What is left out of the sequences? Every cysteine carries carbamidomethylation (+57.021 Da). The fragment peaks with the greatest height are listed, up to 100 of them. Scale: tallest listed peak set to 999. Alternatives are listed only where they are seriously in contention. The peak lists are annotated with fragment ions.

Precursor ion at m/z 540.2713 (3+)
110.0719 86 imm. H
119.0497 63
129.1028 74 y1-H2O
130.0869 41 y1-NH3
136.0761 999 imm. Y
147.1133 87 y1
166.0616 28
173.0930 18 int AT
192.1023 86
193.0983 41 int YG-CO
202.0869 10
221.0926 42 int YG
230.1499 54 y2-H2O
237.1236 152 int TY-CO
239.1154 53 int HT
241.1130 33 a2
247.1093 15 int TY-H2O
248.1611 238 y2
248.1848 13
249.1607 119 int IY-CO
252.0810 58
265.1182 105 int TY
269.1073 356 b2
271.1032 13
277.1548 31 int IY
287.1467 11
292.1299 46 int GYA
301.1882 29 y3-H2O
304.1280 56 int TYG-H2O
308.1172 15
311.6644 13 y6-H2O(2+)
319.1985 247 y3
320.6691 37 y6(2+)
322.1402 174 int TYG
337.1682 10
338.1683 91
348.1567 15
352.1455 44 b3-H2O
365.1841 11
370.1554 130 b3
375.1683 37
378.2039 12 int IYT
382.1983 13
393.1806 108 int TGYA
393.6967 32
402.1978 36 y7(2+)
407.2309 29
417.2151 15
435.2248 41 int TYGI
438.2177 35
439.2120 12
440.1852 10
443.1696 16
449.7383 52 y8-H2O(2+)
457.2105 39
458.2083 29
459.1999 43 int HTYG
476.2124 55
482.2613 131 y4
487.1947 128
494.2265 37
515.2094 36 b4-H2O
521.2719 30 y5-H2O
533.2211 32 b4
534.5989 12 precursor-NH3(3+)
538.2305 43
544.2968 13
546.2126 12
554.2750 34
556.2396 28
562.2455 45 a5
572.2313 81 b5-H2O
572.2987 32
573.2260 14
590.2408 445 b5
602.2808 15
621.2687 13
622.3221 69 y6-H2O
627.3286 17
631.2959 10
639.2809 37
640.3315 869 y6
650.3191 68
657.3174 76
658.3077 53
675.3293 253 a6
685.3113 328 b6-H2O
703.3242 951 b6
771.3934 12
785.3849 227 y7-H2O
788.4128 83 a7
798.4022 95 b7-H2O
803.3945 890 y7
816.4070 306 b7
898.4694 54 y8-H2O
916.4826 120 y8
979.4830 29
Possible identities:
* MHTYGIIYTGYATK [99%]
PTMs: none | Formula: C75H111N17O21S | Theoretical neutral mass: 1617.7861 Da | Mass error: +3.7 ppm | Intensity explained: 86% | Cleavages seen: 11 of 13 | Source protein: Fibronectin type 3 and ankyrin repeat domains protein 1 (FANK1, Q8TC84) | Protein positions: 56-69 | Organism: Homo sapiens | Stretches of unproven order: M1-H2, T9-G10

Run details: The sample under study is from Homo sapiens. Digestion: trypsin. Frag. method: HCD.